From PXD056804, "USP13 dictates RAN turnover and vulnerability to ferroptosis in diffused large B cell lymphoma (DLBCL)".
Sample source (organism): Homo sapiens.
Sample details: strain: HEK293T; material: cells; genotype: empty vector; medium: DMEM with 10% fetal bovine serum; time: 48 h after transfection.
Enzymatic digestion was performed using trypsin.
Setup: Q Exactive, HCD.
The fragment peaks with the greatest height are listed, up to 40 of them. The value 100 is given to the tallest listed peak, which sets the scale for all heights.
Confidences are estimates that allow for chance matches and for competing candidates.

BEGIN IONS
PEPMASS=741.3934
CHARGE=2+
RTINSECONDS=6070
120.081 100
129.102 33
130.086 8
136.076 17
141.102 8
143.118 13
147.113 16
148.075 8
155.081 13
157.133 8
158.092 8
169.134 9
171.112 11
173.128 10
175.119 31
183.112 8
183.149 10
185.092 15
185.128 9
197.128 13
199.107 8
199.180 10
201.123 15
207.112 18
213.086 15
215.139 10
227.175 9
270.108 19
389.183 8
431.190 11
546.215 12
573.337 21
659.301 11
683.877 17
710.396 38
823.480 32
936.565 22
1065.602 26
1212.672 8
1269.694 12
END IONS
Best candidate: N[Deamidated]PGFEIIHGLLDR (0.99)
Chemical formula: C67H104N18O20
Monoisotopic mass: 1480.7674 Da
Error: +3.2 ppm
Intensity explained: 68%
Bond coverage: 9 of 12
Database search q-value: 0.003
Source protein: Phenylalanine--tRNA ligase beta subunit (FARSB, Q9NSD9)
Precursor neutral mass: 1480.772 Da
Interpreted peaks: 175.119 y1, 573.337 y5, 710.396 y6, 823.480 y7, 936.565 y8, 1065.602 y9, 1212.672 y10, 1269.694 y11, 683.877 y12++, 213.086 b2, 270.108 b3, 546.215 b5, 659.301 b6, 158.092 y1-NH3, 185.092 a2, 143.118 int GL-CO, 155.081 int PG, 171.112 int GL, 199.180 int II-CO, 227.175 int II, 431.190 int PGFE, 120.081 imm(F)